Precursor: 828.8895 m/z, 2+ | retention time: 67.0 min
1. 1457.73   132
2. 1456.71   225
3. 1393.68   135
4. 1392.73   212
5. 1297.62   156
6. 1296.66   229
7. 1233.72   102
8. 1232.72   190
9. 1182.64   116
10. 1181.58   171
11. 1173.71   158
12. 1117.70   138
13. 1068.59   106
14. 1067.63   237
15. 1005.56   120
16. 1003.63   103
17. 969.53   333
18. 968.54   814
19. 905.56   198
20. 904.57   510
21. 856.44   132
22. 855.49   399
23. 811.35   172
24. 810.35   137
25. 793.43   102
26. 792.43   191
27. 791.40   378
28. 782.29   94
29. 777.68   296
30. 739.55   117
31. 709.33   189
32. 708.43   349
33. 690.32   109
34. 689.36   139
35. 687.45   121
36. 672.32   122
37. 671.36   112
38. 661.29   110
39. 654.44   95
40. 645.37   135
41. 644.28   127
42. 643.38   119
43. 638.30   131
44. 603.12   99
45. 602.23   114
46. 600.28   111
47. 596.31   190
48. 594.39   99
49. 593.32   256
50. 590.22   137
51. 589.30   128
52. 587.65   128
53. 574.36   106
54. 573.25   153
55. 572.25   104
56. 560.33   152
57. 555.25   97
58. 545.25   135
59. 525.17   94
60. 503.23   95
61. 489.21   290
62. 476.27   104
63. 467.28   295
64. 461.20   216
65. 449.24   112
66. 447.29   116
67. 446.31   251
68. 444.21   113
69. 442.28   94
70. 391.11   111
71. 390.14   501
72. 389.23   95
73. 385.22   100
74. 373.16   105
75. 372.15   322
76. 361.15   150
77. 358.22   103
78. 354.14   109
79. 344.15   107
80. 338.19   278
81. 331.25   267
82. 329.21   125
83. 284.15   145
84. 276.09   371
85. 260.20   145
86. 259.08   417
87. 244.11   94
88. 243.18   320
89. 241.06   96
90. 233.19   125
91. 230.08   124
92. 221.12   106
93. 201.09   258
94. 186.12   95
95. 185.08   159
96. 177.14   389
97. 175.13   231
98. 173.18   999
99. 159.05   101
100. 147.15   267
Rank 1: SIC(cam)DNVLM(ox)DFDALK
Match probability: 99%
Close rivals: n/a
Elemental formula: C70H113N17O25S2; Theoretical neutral mass: 1655.7535 Da; Bonds covered: 12 of 13
Fragment matches: 173.18: a2, 968.54: y8, 855.49: y7, 708.43: y6, 969.53: y8 13C, 243.18: y2-NH3, 331.25: y3, 147.15: y1, 201.09: b2, 593.32: y5, 446.31: y4, 1067.63: y9, 1296.66: y11, 1456.71: y12, 709.33: y6 13C, 1181.58: y10, 1297.62: y11 13C, 573.25: b5-NH3, 361.15: b3, 260.20: y2, 689.36: b6, 590.22: b5, 856.44: y7 13C, 1457.73: y12 13C, 672.32: b6-NH3, 1182.64: y10 13C, 671.36: b6-H2O, 661.29: a6, 1068.59: y9 13C, 476.27: b4, 572.25: b5-H2O, 594.39: y5 13C

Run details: The sample originates from Trypanosoma brucei. The sample: strain: procyclic form 29-13; material: mitochondrial extract; extract: streptavidin pulldown of biotinylated proteins; genotype: RESC6-TurboID, RESC14 RNAi. Cleavage enzyme: trypsin. The spectra come from Orbitrap Fusion Lumos, and fragmentation was by HCD. Fragment tolerance: 0.5 m/z.